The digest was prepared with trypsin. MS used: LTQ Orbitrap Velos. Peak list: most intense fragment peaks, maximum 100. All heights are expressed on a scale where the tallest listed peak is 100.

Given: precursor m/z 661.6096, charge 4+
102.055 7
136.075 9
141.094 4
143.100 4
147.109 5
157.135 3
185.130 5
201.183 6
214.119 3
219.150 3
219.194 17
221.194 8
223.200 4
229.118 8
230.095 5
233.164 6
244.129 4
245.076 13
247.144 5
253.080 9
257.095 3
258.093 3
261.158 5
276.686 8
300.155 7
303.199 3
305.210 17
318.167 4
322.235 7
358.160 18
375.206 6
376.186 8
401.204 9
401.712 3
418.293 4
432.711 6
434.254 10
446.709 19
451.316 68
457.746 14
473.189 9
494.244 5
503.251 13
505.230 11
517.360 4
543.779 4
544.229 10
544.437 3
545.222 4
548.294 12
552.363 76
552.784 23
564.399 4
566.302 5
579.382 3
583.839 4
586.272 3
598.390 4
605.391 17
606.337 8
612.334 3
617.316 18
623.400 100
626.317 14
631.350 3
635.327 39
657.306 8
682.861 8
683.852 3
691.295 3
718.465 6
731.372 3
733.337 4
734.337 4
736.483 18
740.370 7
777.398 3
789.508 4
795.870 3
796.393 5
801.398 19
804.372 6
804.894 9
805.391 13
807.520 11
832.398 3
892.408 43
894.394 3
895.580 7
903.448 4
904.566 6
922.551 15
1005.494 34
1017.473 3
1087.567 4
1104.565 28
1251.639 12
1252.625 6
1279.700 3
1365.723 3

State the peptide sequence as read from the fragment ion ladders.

The precursor ion at m/z 661.6096 carries charge 4+, so its neutral mass is 2642.409 Da.

y series (read from the C-terminus; start 19.018, water plus a proton):
y1 451.316: +432.298 = K(+304.21)
y2 552.363: +101.047 = T
y3 623.400: +71.037 = A
y4 736.483: +113.083 = L/I
y5 807.520: +71.037 = A
y6 922.551: +115.031 = D
y 1279.700: +357.149 = unidentified residues
Between the last y ion and the whole peptide (MH+): 1363.72 = unidentified residues

For the b series, read from the N-terminus and start from a proton (1.007):
b1 434.254: +433.247 = E with the terminal +304.21
b2 548.294: +114.040 = N
b3 635.327: +87.033 = S
b5 892.408: +257.081 = possibly C(+57.02) + P
b6 1005.494: +113.086 = L/I
b7 1104.565: +99.071 = V
b8 1251.639: +147.074 = F

b 1251.639 plus y 1279.700 differs from the neutral mass plus two protons by 113.08 = L/I

What the steps support is (itraq8)-ENS<gap 257.081>LVFL<gap 357.149>DALATK(itraq8); they leave the rest open. L is written for L/I.

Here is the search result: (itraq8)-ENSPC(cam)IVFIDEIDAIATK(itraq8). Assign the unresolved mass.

257.081 = PC(cam) (calculated 257.083)
357.149 = DEI (calculated 357.154)
Its calculated mass is 2642.409 Da, and the precursor gives 2642.409.

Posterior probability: 0.99
Ions assigned: 623.400 is y3+ | 552.363 is y2+ | 451.316 is y1+ | 892.408 is b5+ | 635.327 is b3+ | 1005.494 is b6+ | 1104.565 is b7+ | 617.316 is b3-H2O+ | 358.160 is int(IDE) | 736.483 is y4+ | 305.210 is intact tag | 605.391 is y3-H2O+ | 922.551 is y6+ | 245.076 is int(DE) | 1251.639 is b8+ | 548.294 is b2+ | 505.230 is int(FIDE) | 807.520 is y5+ | 434.254 is b1+ | 473.189 is int(DEID) | 376.186 is int(FID) | 229.118 is int(ID) | 276.686 is y2++ | 300.155 is int(IDA) | 102.055 is E immonium | 233.164 is int(FI-CO) | 261.158 is int(FI) | 247.144 is int(VF) | 789.508 is y5-H2O+ | 219.150 is int(VF-CO) | 303.199 is y3-H2O++ | 1279.700 is y9+ | 631.350 is y9-H2O++